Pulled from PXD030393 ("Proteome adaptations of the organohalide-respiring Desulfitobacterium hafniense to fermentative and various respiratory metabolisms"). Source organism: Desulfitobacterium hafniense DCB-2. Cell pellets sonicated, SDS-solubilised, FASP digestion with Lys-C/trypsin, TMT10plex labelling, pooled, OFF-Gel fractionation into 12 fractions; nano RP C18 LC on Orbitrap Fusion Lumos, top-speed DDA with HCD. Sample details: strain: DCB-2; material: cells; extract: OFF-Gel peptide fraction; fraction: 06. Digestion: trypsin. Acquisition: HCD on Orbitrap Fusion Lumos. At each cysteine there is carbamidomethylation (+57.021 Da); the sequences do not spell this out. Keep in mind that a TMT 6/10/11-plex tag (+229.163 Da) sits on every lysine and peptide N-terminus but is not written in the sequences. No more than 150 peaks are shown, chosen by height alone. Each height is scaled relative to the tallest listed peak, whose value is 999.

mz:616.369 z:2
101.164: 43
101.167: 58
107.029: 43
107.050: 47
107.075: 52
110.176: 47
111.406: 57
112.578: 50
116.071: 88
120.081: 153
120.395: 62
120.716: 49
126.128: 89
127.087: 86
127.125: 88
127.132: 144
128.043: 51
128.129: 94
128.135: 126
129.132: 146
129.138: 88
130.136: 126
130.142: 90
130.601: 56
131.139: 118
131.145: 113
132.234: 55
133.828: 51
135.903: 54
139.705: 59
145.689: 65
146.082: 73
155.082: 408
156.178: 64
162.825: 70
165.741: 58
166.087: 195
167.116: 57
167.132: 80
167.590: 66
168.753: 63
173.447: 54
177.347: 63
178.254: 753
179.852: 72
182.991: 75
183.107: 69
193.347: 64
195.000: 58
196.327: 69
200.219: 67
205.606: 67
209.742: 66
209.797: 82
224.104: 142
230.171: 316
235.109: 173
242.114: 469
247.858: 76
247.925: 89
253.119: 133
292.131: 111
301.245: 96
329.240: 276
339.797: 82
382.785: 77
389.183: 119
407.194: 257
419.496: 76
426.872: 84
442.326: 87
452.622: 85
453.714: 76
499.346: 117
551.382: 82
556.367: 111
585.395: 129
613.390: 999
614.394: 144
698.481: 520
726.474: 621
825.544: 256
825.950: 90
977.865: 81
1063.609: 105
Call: VLGGGIVPGSF (confidence 99%)
Modified residues: only the fixed ones | Theoretical neutral mass: 1230.7175 Da | Share of listed intensity explained: 59% | Taxon: Desulfitobacterium hafniense | Neutral mass: 1230.723 Da | Residues the ladder does not order: P8-G9
Fragment matches: 613.390 [b5]; 726.474 [b6]; 698.481 [a6]; 242.114 [int. PGS]; 230.171 [intact tag]; 329.240 [b1]; 407.194 [y4]; 825.544 [b7]; 166.087 [y1]; 235.109 [y2-H2O]; 120.081 [F immonium]; 129.132 [reporter ion]; 127.132 [reporter ion]; 614.394 [b5 iso1]; 224.104 [int. PGS-H2O]; 253.119 [y2]; 585.395 [a5]; 128.135 [reporter ion]; 130.136 [reporter ion]; 389.183 [y4-H2O]; 131.139 [reporter ion]; 499.346 [b3]; 131.145 [reporter ion]; 292.131 [y3-H2O]; 556.367 [b4]; 301.245 [a1]; 128.129 [reporter ion]; 130.142 [reporter ion]; 126.128 [reporter ion]; 127.125 [reporter ion]; 129.138 [reporter ion]; 442.326 [b2]